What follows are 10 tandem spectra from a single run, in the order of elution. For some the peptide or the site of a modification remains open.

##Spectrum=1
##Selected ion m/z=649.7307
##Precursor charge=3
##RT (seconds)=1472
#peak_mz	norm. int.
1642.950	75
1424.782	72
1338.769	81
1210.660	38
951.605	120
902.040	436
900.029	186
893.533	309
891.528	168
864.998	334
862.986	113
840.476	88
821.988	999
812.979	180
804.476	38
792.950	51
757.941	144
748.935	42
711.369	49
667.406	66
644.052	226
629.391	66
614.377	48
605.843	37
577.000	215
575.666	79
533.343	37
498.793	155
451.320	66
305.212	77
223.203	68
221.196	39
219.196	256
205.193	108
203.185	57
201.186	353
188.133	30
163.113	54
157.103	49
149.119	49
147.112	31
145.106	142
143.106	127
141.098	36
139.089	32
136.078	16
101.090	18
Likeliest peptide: [iTRAQ8plex]-K[iTRAQ8plex]VDRPEYK[iTRAQ8plex] 90%
PTMs: an iTRAQ 8-plex tag on the N-terminus, an iTRAQ 8-plex tag on K1 and an iTRAQ 8-plex tag on K8; Calculated mass: 1946.1717 Da; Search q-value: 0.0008
Fragment assignments: 451.320 is y1, 614.377 is y2, 840.476 is y4, 498.793 is y5^2+, 1210.660 is y7, 605.843 is y7^2+, 951.605 is b3, 667.406 is b6^2+, 748.935 is b7^2+, 644.052 is precursor-NH3^3+, 136.078 is imm. Y, 305.212 is tag ion

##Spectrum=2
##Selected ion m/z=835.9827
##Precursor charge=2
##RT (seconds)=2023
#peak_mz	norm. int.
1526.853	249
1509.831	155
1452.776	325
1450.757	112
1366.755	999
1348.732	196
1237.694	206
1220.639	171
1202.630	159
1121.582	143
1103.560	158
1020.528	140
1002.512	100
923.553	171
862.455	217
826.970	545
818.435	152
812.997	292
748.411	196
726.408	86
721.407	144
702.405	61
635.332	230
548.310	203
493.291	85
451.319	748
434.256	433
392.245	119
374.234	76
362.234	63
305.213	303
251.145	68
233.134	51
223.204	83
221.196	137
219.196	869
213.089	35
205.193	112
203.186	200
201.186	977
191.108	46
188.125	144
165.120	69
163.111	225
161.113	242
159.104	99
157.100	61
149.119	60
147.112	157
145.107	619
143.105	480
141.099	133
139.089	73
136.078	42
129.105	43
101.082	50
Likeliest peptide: [iTRAQ8plex]-ENSINSATVK[iTRAQ8plex] 99%
PTMs: an iTRAQ 8-plex tag on the N-terminus and an iTRAQ 8-plex tag on K10; Calculated mass: 1669.9460 Da; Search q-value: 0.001
Fragment assignments: 451.319 is y1, 923.553 is y6, 1237.694 is y9, 434.256 is b1, 635.332 is b3, 748.411 is b4, 862.455 is b5, 1020.528 is b7, 1121.582 is b8, 1220.639 is b9, 1002.512 is b7-H2O, 1103.560 is b8-H2O, 1202.630 is b9-H2O, 826.970 is precursor-H2O^2+, 305.213 is tag ion

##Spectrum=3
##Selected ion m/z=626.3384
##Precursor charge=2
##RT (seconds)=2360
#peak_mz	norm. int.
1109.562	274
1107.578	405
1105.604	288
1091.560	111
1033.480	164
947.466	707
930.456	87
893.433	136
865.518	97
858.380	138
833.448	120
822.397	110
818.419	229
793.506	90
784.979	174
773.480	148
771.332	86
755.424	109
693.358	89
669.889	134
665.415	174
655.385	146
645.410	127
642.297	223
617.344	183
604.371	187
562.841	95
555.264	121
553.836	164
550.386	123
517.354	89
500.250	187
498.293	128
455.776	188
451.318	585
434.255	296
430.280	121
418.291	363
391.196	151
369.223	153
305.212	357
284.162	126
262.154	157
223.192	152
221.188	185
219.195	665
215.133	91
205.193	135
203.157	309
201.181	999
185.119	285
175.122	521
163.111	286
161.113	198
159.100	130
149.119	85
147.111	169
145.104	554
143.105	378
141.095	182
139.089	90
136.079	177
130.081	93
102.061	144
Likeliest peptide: [iTRAQ8plex]-EMQEALAR 90%
PTMs: an iTRAQ 8-plex tag on the N-terminus; Calculated mass: 1250.6596 Da; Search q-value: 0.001
Fragment assignments: 175.122 is y1, 430.280 is y4, 818.419 is y7, 434.255 is b1, 693.358 is b3, 822.397 is b4, 893.433 is b5, 305.212 is tag ion

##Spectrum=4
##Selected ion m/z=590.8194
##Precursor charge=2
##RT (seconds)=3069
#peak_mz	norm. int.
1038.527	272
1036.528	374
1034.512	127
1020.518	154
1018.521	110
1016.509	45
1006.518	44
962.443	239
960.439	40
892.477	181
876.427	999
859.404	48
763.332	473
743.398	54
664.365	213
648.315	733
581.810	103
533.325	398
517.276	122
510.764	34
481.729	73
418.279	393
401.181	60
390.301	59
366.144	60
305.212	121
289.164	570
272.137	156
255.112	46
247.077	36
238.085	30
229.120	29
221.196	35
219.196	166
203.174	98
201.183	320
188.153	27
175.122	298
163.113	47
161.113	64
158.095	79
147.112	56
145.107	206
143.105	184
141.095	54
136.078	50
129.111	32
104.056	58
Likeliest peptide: [iTRAQ8plex]-IDMVENR 95%
PTMs: an iTRAQ 8-plex tag on the N-terminus; Calculated mass: 1179.6225 Da; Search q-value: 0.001
Fragment assignments: 175.122 is y1, 289.164 is y2, 517.276 is y4, 648.315 is y5, 763.332 is y6, 533.325 is b2, 664.365 is b3, 892.477 is b5, 1006.518 is b6, 158.095 is y1-NH3, 272.137 is y2-NH3, 401.181 is y3-NH3, 390.301 is a1, 581.810 is precursor-H2O^2+, 229.120 is internal-VE, 247.077 is internal-DM, 104.056 is imm. M, 305.212 is tag ion

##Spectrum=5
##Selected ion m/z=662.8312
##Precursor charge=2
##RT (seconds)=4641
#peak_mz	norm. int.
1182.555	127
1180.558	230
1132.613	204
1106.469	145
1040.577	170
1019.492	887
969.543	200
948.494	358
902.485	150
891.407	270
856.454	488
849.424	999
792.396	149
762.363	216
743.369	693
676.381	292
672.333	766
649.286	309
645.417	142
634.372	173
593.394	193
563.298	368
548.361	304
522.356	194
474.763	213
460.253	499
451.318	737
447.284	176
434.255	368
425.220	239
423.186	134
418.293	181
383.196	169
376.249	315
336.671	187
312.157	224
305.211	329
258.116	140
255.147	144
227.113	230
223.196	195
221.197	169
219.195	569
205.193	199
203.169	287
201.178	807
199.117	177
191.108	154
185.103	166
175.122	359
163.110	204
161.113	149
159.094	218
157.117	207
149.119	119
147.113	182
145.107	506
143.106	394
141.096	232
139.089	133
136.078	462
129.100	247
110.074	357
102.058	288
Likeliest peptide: [iTRAQ8plex]-EEIPEVC[Methylthio]R 45% / [iTRAQ8plex]-EELPEVC[Methylthio]R 45%
The sequence fits with Ile and with Leu.
Fragment assignments (first sequence): 175.122 is y1, 423.186 is y3, 649.286 is y5, 762.363 is y6, 891.407 is y7, 434.255 is b1, 563.298 is b2, 676.381 is b3, 902.485 is b5, 305.211 is tag ion

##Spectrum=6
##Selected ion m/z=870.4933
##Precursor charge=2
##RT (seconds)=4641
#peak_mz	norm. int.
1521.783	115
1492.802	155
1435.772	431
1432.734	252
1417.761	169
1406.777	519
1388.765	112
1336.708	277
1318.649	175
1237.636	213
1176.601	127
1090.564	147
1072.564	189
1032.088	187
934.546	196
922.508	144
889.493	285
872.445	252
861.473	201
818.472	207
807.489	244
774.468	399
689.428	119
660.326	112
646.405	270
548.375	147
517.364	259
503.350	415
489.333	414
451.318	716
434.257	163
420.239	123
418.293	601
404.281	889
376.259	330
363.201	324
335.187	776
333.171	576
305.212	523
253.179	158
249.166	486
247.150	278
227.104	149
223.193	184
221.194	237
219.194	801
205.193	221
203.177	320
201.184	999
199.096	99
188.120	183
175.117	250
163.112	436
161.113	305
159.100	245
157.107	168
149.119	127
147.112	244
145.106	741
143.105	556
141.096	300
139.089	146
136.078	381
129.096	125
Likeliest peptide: [iTRAQ8plex]-VVWENDELK[iTRAQ8plex] 98%
PTMs: an iTRAQ 8-plex tag on the N-terminus and an iTRAQ 8-plex tag on K9; Calculated mass: 1738.9715 Da; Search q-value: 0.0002
Fragment assignments: 451.318 is y1, 922.508 is y5, 1237.636 is y7, 1336.708 is y8, 404.281 is b1, 503.350 is b2, 689.428 is b3, 818.472 is b4, 305.212 is tag ion

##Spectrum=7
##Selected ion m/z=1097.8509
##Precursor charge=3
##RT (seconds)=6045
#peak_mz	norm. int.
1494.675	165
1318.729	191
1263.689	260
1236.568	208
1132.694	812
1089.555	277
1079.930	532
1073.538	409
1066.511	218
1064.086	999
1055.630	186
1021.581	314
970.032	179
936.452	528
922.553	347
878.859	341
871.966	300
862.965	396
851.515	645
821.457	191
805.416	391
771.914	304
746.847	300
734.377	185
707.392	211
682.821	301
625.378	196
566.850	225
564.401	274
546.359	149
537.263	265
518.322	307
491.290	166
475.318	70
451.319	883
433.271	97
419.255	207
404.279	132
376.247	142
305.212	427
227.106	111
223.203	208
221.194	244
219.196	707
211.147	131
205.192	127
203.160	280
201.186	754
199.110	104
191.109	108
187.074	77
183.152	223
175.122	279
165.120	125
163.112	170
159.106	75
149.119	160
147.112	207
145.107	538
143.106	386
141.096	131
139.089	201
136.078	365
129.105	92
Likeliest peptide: [iTRAQ8plex]-WNEAMHYQEC[Methylthio]DSEGEPLAGTELK[iTRAQ8plex] 99%
PTMs: an iTRAQ 8-plex tag on the N-terminus, methylthio (MMTS) blocking on C10 and an iTRAQ 8-plex tag on K23; Calculated mass: 3290.5144 Da; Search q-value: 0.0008
Fragment assignments: 451.319 is y1, 564.401 is y2, 851.515 is y5, 922.553 is y6, 518.322 is y7^2+, 1132.694 is y8, 566.850 is y8^2+, 1318.729 is y10, 491.290 is b1, 734.377 is b3, 805.416 is b4, 936.452 is b5, 537.263 is b6^2+, 1236.568 is b7, 682.821 is b8^2+, 136.078 is imm. Y, 305.212 is tag ion

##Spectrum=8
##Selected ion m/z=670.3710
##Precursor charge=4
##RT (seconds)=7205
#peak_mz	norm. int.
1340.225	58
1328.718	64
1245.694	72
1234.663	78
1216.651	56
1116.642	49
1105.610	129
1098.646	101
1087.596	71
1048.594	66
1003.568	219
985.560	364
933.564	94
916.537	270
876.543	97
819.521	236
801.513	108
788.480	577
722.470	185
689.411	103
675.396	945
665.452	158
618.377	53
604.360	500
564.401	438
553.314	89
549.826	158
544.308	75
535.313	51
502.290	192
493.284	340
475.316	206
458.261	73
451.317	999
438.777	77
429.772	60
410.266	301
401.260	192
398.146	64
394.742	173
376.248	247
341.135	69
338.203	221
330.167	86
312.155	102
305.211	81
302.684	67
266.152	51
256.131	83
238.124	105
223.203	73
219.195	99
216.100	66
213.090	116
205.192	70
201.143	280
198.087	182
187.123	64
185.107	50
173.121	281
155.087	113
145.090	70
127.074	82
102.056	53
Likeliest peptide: [iTRAQ8plex]-AVEAIQSIETVEGNGGPGTIK[iTRAQ8plex] 85%
PTMs: an iTRAQ 8-plex tag on the N-terminus and an iTRAQ 8-plex tag on K21; Calculated mass: 2677.4748 Da; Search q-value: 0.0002
Fragment assignments: 451.317 is y1, 564.401 is y2, 665.452 is y3, 722.470 is y4, 819.521 is y5, 410.266 is y5^2+, 876.543 is y6, 438.777 is y6^2+, 933.564 is y7, 376.248 is b1, 475.316 is b2, 604.360 is b3, 675.396 is b4, 788.480 is b5, 916.537 is b6, 1003.568 is b7, 1245.694 is b9, 801.513 is y5-H2O, 401.260 is y5-H2O^2+, 429.772 is y6-H2O^2+, 1087.596 is y9-NH3, 544.308 is y9-NH3^2+, 1216.651 is y10-NH3, 985.560 is b7-H2O, 1098.646 is b8-H2O, 312.155 is internal-SIE-H2O, 330.167 is internal-SIE, 102.056 is imm. E, 305.211 is tag ion

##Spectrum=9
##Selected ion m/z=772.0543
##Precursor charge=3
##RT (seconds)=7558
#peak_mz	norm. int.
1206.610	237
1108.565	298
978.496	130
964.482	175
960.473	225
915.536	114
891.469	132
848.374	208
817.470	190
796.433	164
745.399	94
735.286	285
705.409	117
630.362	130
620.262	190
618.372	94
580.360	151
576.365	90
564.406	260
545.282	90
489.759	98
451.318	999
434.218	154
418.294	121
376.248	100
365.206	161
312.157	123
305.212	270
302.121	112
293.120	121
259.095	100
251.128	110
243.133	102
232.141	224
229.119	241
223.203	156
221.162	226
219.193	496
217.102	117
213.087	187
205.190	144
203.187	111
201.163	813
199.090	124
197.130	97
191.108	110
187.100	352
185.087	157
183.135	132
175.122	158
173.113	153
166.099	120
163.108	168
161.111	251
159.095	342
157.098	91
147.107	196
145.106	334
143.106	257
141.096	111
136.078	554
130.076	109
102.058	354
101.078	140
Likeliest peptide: [iTRAQ8plex]-SLAEGESVEFLIDADSDGR 90%
PTMs: an iTRAQ 8-plex tag on the N-terminus; Calculated mass: 2313.1279 Da; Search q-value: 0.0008
Fragment assignments: 175.122 is y1, 232.141 is y2, 620.262 is y6, 735.286 is y7, 848.374 is y8, 576.365 is b3, 705.409 is b4, 891.469 is b6, 978.496 is b7, 1206.610 is b9, 302.121 is y6-NH3^2+, 305.212 is tag ion

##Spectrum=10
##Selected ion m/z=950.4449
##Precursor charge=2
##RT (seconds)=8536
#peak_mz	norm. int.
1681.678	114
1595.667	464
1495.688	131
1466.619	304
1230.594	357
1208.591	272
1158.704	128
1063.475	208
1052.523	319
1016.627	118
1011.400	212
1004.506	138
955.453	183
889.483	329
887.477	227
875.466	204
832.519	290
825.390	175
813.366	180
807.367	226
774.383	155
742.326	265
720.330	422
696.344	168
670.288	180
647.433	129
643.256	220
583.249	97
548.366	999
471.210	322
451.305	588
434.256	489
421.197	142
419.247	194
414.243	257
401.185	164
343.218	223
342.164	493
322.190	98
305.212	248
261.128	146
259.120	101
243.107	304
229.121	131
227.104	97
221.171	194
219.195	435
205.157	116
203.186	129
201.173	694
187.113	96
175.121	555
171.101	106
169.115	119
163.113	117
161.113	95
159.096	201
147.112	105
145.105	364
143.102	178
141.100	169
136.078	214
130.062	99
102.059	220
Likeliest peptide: [iTRAQ8plex]-EC[Methylthio]SPEDLLIEMDR 99%
PTMs: an iTRAQ 8-plex tag on the N-terminus and methylthio (MMTS) blocking on C2; Calculated mass: 1898.8731 Da; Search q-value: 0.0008
Fragment assignments: 175.121 is y1, 889.483 is y7, 1004.506 is y8, 1230.594 is y10, 1466.619 is y12, 434.256 is b1, 583.249 is b2, 670.288 is b3, 1011.400 is b6, 305.212 is tag ion
Probable second peptide in the scan: [iTRAQ8plex]-EFDELNVGFALDEGQASPGDEFR (3+), giving 696.344 is b3, 720.330 is y6, 825.390 is b4, 1052.523 is b6, 1063.475 is y10

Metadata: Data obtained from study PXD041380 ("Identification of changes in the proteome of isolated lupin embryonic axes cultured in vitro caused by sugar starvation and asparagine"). The study's record names Lupinus albus and Lupinus mutabilis. The study asks how sugar starvation and asparagine feeding change the proteome of lupin embryonic axes, with a focus on lipid breakdown, peroxisomes and autophagy. Embryonic axes of white lupin and Andean lupin were isolated from imbibed seeds and cultured for 96 h in the dark on Heller medium with or without 60 mM sucrose, each with or without 35 mM asparagine. Proteins were compared by multiplexed iTRAQ labelling in three independent experiments. Protease: trypsin. The experiment used Q Exactive as its mass spectrometer.